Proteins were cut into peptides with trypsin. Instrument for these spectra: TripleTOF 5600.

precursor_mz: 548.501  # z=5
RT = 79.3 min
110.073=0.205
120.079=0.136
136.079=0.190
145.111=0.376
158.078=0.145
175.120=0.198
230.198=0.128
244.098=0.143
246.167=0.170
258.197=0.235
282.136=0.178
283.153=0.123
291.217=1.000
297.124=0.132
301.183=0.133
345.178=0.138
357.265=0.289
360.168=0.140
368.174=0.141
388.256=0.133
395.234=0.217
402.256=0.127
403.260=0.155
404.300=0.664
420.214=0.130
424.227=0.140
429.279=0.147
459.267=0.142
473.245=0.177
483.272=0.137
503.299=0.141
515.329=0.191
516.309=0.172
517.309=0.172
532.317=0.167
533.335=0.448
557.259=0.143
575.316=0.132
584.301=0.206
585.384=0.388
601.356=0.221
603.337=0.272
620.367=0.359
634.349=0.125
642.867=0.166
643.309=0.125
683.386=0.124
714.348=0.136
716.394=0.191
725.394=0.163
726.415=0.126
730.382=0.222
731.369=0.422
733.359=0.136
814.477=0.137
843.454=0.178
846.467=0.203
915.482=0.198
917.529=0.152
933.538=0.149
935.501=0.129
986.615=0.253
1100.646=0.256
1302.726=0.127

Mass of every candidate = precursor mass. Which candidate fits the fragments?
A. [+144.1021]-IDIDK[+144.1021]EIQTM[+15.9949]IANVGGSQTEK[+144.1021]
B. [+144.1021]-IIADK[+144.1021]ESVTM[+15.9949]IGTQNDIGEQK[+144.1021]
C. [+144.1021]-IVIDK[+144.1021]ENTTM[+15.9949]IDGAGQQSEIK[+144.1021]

[+144.1021]-IVIDK[+144.1021]ENTTM[+15.9949]IDGAGQQSEIK[+144.1021], option C.

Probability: 99%
Explained peaks: 145.11 = tag ion | 230.20 = a1 | 258.20 = b1 | 291.22 = y1 | 357.27 = b2 | 404.30 = y2 | 515.33 = y3-H2O | 516.31 = y3-NH3 | 533.34 = y3 | 585.38 = b4 | 601.36 = b8++ | 603.34 = y4-NH3 | 620.37 = y4 | 642.87 = b9-H2O++ | 716.39 = b10-H2O++ | 725.39 = b10++ | 986.62 = b6 | 1100.65 = b7 | 1302.73 = b9